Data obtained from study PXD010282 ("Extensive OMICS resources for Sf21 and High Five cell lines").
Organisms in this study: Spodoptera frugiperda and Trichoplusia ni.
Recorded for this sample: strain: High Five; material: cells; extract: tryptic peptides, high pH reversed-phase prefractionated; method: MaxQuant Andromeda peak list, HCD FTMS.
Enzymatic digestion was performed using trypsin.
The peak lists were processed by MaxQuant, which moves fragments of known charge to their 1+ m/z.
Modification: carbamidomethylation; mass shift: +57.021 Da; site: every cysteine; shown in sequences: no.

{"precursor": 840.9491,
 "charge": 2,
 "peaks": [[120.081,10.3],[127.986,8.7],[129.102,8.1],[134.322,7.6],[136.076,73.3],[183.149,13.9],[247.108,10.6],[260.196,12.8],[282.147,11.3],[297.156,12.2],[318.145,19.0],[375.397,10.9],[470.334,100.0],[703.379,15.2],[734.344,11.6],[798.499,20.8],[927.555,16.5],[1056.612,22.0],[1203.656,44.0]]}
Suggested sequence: AAYTAFEETNLPILK (90%)
Elemental formula: C78H121N17O24
Calculated mass: 1679.8770 Da
Precursor mass error: +3.9 ppm
Cleavages seen: 6 of 14
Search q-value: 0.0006
Stretches of unproven order: A1-A5, T9-L11, P12-I13, L14-K15
Fragment ions: 260.196 y(2), 470.334 y(4), 798.499 y(7), 927.555 y(8), 1056.612 y(9), 1203.656 y(10), 129.102 y(1)-H2O, 120.081 imm. F, 136.076 imm. Y